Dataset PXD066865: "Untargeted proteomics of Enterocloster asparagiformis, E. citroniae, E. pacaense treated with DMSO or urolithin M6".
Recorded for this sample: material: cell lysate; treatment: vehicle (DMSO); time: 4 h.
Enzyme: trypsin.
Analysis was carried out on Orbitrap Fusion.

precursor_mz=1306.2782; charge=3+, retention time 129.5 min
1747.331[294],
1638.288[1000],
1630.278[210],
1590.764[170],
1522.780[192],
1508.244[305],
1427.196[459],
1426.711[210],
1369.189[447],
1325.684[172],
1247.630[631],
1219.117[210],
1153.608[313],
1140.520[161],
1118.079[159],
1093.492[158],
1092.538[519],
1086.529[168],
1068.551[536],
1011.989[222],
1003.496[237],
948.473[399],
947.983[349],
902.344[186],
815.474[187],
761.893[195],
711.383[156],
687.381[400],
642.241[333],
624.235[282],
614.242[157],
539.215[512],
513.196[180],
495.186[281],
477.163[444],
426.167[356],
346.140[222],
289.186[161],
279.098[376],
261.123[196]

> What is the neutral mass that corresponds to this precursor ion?
Taking the proton mass 1.00728 off the m/z and then multiplying by 3 gives 3915.813 Da.

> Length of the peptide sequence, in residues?
Residue count: 36.

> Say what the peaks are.
y3 (289.186), y7 (687.381), y8 (815.474), y13^2 (711.383), y14 (1522.780), y14^2 (761.893), y18^2 (947.983), y19^2 (1011.989), y20^2 (1068.551), y21^2 (1118.079), y22^2 (1153.608), y23^2 (1219.117), y24^2 (1247.630), y26^2 (1325.684), y27^2 (1369.189), y28^2 (1426.711), y29^2 (1508.244), y31^2 (1638.288), b2 (279.098), b3 (426.167), b4 (513.196), b5 (642.241), b7 (902.344), y19-17^2 (1003.496), b4-18 (495.186), b5-18 (624.235), a5 (614.242), int PY (261.123), int PYYD (539.215)

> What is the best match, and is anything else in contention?
YDFSEPYYDSGVGMAVLQGSDITSYDQLKGQNVAAK (high, 99%)

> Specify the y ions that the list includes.
y3, y7, y8, y13, y14, y18, y19, y20, y21, y22, y23, y24, y26, y27, y28, y29 and y31.

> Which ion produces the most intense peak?
Assignment for m/z 1638.288: y31^2, i.e. the last 31 residues (PYYDSGVGMAVLQGSDITSYDQLKGQNVAAK), charge 2+.

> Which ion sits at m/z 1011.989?
The ion at m/z 1011.989 is y19^2, corresponding to the last 19 residues (QGSDITSYDQLKGQNVAAK), charge 2+.